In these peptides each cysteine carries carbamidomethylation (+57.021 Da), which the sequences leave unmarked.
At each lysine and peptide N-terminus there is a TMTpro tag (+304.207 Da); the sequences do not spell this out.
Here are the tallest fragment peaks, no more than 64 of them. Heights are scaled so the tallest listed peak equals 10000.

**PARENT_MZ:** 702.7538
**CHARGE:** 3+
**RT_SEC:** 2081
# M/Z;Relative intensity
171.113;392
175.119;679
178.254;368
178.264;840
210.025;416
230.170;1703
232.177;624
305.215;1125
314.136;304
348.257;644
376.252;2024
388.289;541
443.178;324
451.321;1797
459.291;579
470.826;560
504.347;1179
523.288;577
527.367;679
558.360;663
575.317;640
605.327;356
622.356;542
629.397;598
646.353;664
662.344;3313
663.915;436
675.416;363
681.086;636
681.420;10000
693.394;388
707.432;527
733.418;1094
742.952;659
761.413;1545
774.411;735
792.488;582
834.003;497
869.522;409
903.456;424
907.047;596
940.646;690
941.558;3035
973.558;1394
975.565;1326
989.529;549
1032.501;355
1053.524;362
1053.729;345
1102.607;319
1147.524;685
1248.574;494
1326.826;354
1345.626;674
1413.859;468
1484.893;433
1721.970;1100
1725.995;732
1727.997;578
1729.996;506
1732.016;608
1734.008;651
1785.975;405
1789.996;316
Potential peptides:
#1 AM[Oxidation]VASGSELGKK | 99%
Mods: oxidation on M2 | Share of listed intensity explained: 45% | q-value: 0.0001 | Species: Mus musculus | Precursor neutral mass: 2105.240 Da | Order not shown by the fragments: G6-E8, G10-K11
Annotated peaks: 305.215 = intact tag | 348.257 = a1 | 376.252 = b1 | 451.321 = y1 | 459.291 = b2-CH4SO | 470.826 = y3++ | 523.288 = b2 | 527.367 = y4++ | 558.360 = b3-CH4SO | 622.356 = b3 | 629.397 = b4-CH4SO | 663.915 = y7++ | 681.420 = p-CH4SO+++ | 693.394 = b4 | 707.432 = y8++ | 742.952 = y9++ | 792.488 = y10++ | 940.646 = y3 | 989.529 = b8-CH4SO | 1053.524 = b8 | 1053.729 = y4 | 1102.607 = b9-CH4SO | 1326.826 = y7 | 1413.859 = y8 | 1484.893 = y9

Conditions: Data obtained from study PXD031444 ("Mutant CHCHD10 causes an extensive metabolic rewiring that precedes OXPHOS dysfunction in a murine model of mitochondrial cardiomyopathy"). organism=Mus musculus. The sample: material: heart. The protease used was trypsin. Note that the data were acquired on Orbitrap Fusion Lumos with HCD fragmentation.